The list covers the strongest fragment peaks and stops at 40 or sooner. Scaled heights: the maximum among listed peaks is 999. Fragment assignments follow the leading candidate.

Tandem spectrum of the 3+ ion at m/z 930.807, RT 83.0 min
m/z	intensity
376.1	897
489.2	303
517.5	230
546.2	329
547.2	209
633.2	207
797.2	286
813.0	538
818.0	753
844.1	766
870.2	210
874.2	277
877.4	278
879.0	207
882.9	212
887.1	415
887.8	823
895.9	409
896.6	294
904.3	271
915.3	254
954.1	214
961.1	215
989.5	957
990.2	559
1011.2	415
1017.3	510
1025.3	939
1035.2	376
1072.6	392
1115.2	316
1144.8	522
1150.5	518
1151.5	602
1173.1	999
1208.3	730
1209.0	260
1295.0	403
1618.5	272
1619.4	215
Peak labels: y1 (376.1) | y2 (489.2) | y3 (546.2) | y4 (633.2) | y17++ (844.1) | y18++ (887.8) | y19++ (961.1) | y20++ (989.5) | y21++ (1025.3) | y24++ (1144.8) | y25++ (1173.1) | b11 (870.2) | b12 (1017.3) | b19 (1618.5) | b28++ (1151.5) | b29++ (1208.3) | b19 iso1 (1619.4)
Plausible peptides:
1. (ac)-ASASSGPAAAGFSSLDAGAPAGTAAASGIK(tmt) (good)
Mods: acetylation on the N-terminus and a TMT 6/10/11-plex tag on K30
Monoisotopic mass: 2789.4035 Da
Backbone bonds with an ion: 12 of 29
Protein: Phosphatidylinositol 4-phosphate 5-kinase type-1 alpha (Pip5k1a, P70182)
Organism: Mus musculus
Order not fixed by the main ion series: A1-S5, P7-A9, S14-A19, P20-A26

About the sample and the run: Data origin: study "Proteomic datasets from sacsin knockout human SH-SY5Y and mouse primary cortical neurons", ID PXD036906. organism=Mus musculus. Protein digestion was performed with trypsin. MS2 fragmentation method: CID. Low-resolution MS/MS; allow 0.5 m/z on fragment masses.